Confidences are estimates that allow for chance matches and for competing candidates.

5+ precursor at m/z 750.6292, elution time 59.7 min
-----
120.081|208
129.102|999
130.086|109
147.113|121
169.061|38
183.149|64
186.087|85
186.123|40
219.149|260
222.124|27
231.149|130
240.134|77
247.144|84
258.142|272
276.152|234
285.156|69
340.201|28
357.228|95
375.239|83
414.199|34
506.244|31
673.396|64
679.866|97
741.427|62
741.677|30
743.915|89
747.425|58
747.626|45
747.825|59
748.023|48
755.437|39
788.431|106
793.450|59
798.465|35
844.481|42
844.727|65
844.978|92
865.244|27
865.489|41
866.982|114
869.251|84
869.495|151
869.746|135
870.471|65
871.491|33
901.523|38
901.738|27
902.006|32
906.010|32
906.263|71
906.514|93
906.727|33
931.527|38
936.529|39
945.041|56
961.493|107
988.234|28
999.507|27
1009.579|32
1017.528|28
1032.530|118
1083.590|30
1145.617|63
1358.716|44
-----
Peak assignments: 147.11 [y1 +K]; 276.15 [y2 +E]; 506.24 [y4 +TE]; 961.49 [y8]; 1032.53 [y9 +A]; 1145.62 [y10 +I]; 1358.72 [y12 +NV]; 679.87 [y12^2]; 743.92 [y13^2 +K]; 793.45 [y14^2 +V]; 866.98 [y15^2 +F]; 375.24 [b3 +KFV]; 673.40 [b6 +GQL]; 788.43 [b7 +D]; 901.52 [b8 +I]; 945.04 [b17^2]; 129.10 [y1-18]; 130.09 [y1-17]; 258.14 [y2-18]; 357.23 [b3-18]; 936.53 [b17-17^2]; 285.16 [internal VGQ]; 414.20 [internal GQLD]; 120.08 [imm(F)]
Candidate: KFVGQLDISIARLKTSMKFVKNVIAGIRETEEK, high
PTMs: none | Share of listed intensity explained: 57% | Bonds covered: 15 of 32 | Measured neutral mass: 3748.110 Da | Order not fixed by the main ion series: K1-V3, G4-L6, S9-M17, N22-V23, G26-E29, T30-E31

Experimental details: Sample origin: Homo sapiens. The proteins had been digested by trypsin. Dissociation method: HCD.